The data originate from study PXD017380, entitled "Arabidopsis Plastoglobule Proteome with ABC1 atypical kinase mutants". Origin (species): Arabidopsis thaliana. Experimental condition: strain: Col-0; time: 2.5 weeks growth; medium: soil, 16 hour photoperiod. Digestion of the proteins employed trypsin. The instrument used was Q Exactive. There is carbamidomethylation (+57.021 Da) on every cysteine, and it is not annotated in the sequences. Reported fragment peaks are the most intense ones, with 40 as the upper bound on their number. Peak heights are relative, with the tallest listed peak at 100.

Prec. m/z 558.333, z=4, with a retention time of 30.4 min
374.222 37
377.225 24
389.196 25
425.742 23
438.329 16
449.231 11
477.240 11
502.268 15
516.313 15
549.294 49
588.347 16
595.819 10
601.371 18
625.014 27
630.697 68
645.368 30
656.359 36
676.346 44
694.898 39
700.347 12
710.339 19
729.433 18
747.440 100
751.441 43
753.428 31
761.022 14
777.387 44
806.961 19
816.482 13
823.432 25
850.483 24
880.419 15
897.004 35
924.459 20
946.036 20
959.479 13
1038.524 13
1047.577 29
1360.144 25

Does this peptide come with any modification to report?
No, none.

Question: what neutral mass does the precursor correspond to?
2229.303 Da. Working: subtract the proton mass 1.00728 from the m/z, then multiply by 4.

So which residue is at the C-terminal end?
Lysine (K).

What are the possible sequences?
KLVPYQIVNKDGKPYIQVK
Confidence: 99%
Not ruled out: none in contention

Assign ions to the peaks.
ion	m/z
y6	747.440
y6++	374.222
y9	1047.577
y10++	588.347
y11++	645.368
y12++	694.898
y13++	751.441
y15++	897.004
y16+++	630.697
b5	601.371
b6	729.433
y14-NH3++	806.961
int. PYQI	502.268

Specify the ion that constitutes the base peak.
mz=747.440; ion=y6; description=the last 6 residues (PYIQVK), charge 1+

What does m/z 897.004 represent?
The annotation at m/z 897.004 is y15++, which stands for the last 15 residues (YQIVNKDGKPYIQVK), charge 2+.

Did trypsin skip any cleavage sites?
2 in total, after K1 and K10.

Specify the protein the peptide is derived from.
Heat shock 70 kDa protein BIP1 (BIP1, Q9LKR3), residues 119 to 137; it is shared, with other genes numbering 4.